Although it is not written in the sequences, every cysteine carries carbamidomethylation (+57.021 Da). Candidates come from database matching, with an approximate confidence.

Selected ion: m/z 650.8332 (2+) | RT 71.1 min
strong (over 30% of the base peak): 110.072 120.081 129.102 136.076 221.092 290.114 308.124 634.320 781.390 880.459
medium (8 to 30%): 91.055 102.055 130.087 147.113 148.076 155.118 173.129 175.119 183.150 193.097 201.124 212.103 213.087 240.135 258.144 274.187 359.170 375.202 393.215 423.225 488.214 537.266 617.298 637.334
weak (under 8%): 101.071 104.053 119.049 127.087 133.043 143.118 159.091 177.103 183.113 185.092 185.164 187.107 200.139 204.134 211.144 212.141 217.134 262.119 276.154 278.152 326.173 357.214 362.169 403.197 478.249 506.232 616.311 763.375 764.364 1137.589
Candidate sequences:
1. YGSIVFPNFEK (0.99)
Monoisotopic mass: 1299.6499 Da
Precursor mass error: +1.5 ppm
Explained intensity: 73%
Protein: Alkylglycerone-phosphate synthase (DPMN_078124, A0A9D4BQ83)
Species: Dreissena polymorpha
Order taken from the database: none
Fragment annotation: imm Y 136.076; y5 634.320; imm F 120.081; y1-H2O 129.102; y6 781.390; b2 221.092; b3-H2O 290.114; b3 308.124; y7 880.459; int SI-CO 173.129; y1 147.113; int SI 201.124; int PN 212.103; y1-NH3 130.087; y3 423.225; int FPN 359.170; int PNFE 488.214; a2 193.097; y2-H2O 258.144; imm E 102.055; y4 537.266; y5-NH3 617.298; int NF 262.119; b4-H2O 403.197; y6-NH3 764.364; y6-H2O 763.375; y2 276.154; int SI-H2O 183.113; int GSIV 357.214; y5-H2O 616.311; y10 1137.589

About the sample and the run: The analysed material came from Dreissena polymorpha. Proteolytic enzyme: trypsin. Spectra were acquired on Q Exactive.